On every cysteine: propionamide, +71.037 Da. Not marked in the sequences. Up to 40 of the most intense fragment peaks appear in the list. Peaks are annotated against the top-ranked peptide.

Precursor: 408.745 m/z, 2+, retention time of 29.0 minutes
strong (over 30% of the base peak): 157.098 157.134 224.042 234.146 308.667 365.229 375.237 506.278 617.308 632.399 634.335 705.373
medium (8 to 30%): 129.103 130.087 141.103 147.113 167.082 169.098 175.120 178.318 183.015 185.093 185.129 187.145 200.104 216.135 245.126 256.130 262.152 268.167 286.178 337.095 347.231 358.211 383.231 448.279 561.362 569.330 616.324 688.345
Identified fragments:
147.113,y1 +K
234.146,y2 +S
347.231,y3 +I
448.279,y4 +T
561.362,y5 +L
632.399,y6 +A
365.229,y7++ +P
185.093,b2 +SP
256.130,b3 +A
129.103,y1-H2O
130.087,y1-NH3
216.135,y2-H2O
167.082,b2-H2O
157.098,a2
268.167,int(ALT-H2O)
286.178,int(ALT)
383.231,int(PALT)
Candidate: SPALTISK (prob. 99%)
Chemical formula: C36H65N9O12; Cleavages seen: 7 of 7; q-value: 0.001; Observed mass: 815.475 Da; Peptide ends: one end was not made by the enzyme

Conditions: In vitro ubiquitinated recombinant DMC1 reduced with DTT, alkylated with acrylamide, FASP trypsin digestion; nanoLC (EASY-nLC 1200, C18) on Orbitrap Fusion Lumos, data-dependent HCD MS/MS. Conditions of this sample: organism: Arabidopsis thaliana; material: recombinant DMC1 protein purified from Escherichia coli; treatment: in vitro ubiquitination assay. Proteins were proteolysed with trypsin. MS used: Orbitrap Fusion Lumos.